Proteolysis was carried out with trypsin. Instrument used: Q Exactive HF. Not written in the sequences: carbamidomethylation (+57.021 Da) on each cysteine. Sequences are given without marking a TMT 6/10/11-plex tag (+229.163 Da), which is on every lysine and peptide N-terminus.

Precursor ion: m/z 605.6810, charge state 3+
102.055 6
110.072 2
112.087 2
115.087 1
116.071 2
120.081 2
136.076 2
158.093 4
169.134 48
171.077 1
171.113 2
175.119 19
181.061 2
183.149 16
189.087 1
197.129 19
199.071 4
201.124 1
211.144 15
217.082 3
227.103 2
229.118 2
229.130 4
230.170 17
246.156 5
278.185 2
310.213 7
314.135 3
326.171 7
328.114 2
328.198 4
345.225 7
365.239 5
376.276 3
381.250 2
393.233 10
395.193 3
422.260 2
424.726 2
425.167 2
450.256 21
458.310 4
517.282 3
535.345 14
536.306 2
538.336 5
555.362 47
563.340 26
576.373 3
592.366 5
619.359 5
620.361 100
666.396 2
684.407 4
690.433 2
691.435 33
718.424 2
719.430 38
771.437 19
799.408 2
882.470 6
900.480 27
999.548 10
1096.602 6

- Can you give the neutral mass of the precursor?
  Neutral mass = 3 × (m/z − 1.00728) = 1814.021 Da.

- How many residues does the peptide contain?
  Residue count: 15.

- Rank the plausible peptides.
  {"YGLGVPVESEPIVAR": "secure, 99%"}

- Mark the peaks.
  imm(E): 102.055
imm(R-NH3): 112.087
imm(Y): 136.076
y1-NH3: 158.093
int. VP-CO: 169.134
int. GL: 171.113
y1: 175.119
int. PI-CO: 183.149
int. ES-CO: 189.087
int. VP: 197.129
int. ES-H2O: 199.071
int. VE-CO: 201.124
int. PI: 211.144
int. ES: 217.082
int. EP: 227.103
int. VE: 229.118
y2-NH3: 229.130
cleaved tag: 230.170
y2: 246.156
y5²⁺: 278.185
int. PIV: 310.213
int. SEP: 314.135
int. PVE: 326.171
y3-NH3: 328.198
y3: 345.225
a1: 365.239
int. PIVA: 381.250
b1: 393.233
a2: 422.260
b2: 450.256
y4: 458.310
a3: 535.345
y5-NH3: 538.336
y5: 555.362
b3: 563.340
a4: 592.366
b4: 620.361
y6-H2O: 666.396
y6: 684.407
a5: 691.435
b5: 719.430
y7: 771.437
y8-H2O: 882.470
y8: 900.480
y9: 999.548
y10: 1096.602